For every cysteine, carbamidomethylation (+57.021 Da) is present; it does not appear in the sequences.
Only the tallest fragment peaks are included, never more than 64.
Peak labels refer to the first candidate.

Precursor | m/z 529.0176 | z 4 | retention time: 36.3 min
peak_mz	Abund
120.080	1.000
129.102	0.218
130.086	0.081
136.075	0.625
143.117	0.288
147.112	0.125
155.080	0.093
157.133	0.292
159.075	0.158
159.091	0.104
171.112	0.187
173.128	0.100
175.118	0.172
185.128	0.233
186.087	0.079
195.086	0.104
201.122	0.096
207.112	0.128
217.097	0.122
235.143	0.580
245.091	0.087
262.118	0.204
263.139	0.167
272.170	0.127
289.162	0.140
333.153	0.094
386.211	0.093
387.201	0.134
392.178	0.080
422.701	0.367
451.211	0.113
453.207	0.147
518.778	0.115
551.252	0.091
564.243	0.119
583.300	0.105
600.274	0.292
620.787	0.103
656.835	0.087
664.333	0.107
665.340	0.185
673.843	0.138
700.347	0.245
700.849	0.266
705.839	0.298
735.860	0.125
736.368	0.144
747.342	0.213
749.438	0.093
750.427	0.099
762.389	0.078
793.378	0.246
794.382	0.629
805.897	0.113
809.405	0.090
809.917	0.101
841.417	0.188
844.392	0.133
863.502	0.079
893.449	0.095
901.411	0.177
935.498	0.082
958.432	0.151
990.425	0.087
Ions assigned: imm. F (120.080), y1-H2O (129.102), y1-NH3 (130.086), y1 (147.112), b2-NH3 (245.091), b2 (262.118), b3 (333.153), y10++ (564.243), y11++ (620.787), y13-CH4SO++ (673.843), y13++ (705.839), y14++ (762.389), y15++ (805.897), y16++ (841.417), y9 (990.425)
Candidate: FNAVASLGLIHHGQESSAM[Oxidation]K
Estimated confidence: 0.99
Mods: oxidation on M19
Elemental formula: C91H145N27O29S
Calculated monoisotopic mass: 2112.0422 Da
Precursor mass error: -0.4 ppm
Matched intensity: 25%
Cleavages seen: 10 of 19
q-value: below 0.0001
Neutral mass: 2112.041 Da

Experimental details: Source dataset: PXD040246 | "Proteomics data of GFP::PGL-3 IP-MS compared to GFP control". The sample comes from Caenorhabditis elegans. Sample conditions: material: embryos; treatment: heat stress (26 °C); extract: GFP-Trap immunoprecipitation. The proteins underwent trypsin digestion. The instrument was Orbitrap Exploris 480, and the fragmentation method was HCD.